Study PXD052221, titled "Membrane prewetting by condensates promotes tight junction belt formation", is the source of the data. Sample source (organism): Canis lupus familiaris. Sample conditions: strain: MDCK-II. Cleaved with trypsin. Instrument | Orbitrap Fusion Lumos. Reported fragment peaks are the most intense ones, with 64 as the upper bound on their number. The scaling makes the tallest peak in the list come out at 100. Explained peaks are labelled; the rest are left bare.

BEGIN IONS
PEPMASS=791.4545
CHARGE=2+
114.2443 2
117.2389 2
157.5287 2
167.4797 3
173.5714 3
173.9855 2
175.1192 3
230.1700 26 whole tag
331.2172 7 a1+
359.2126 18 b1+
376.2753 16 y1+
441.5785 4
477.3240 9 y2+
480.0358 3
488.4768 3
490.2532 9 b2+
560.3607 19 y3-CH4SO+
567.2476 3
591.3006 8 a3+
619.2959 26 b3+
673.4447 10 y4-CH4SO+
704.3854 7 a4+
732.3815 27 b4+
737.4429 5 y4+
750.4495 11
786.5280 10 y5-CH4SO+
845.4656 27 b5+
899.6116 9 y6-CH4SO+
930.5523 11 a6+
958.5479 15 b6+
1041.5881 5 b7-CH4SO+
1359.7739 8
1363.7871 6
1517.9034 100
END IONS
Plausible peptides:
- [TMT6plex]-EMELLIM[Oxidation]TK[TMT6plex] (0.99)
Modifications: a TMT 6/10/11-plex tag on the N-terminus, oxidation on M7 and a TMT 6/10/11-plex tag on K9
Elemental formula: C64[13C]8H126N12[15N]2O20S2
Monoisotopic mass: 1580.8923 Da
Share of listed intensity explained: 63%
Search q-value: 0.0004
Precursor neutral mass: 1580.894 Da
Residues the ladder does not order: none